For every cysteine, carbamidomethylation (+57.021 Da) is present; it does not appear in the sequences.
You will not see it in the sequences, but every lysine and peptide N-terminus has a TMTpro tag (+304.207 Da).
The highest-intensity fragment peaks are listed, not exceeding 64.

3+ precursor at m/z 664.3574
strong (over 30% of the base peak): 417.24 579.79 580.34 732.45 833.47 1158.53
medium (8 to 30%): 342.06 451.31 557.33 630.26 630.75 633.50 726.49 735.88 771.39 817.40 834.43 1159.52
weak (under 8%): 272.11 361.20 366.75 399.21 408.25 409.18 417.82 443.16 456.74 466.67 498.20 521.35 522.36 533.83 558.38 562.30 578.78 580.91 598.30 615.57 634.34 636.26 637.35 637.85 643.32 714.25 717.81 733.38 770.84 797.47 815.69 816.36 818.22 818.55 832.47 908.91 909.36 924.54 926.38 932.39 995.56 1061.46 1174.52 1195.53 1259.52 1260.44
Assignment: SLGAVTPEDPYPVWR (99%)
PTMs: only the fixed ones
Elemental formula: C86[13C]7H140N20[15N]2O26
Monoisotopic mass: 1990.0485 Da
Intensity explained: 69%
Backbone bonds with an ion: 10 of 14
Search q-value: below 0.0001
From protein: Putative SimX4-like protein (KY5_6983, A0A291QJW6)
Precursor neutral mass: 1990.050 Da
Identified fragments:
mz,ion
579.79,y9++
833.47,b6
417.24,b6++
1158.53,y9
732.45,b5
630.26,y10++
633.50,b4
817.40,y6
1159.52,y9 iso1
834.43,b6 iso1
557.33,y4
932.39,y7
908.91,b14++
733.38,b5 iso1
717.81,b11++
1174.52,b9
578.78,b9-H2O++
456.74,b7-H2O++
521.35,b8-H2O++
1061.46,y8
361.20,y2
562.30,b3
634.34,b4 iso1
466.67,y7++
818.22,y6 iso1
1259.52,y10
558.38,y4 iso1
1260.44,y10 iso1

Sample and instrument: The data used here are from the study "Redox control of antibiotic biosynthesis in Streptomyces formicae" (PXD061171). Origin (species): Streptomyces formicae. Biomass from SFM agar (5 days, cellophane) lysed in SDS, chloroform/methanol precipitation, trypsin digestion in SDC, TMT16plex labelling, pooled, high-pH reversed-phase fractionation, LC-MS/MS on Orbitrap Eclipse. Sample details: material: whole-cell biomass; medium: SFM agar; time: 5 days growth. For digestion, trypsin was used. Which instrument and fragmentation? Orbitrap Eclipse and CID. MS2 resolution: low (0.5 m/z tolerance).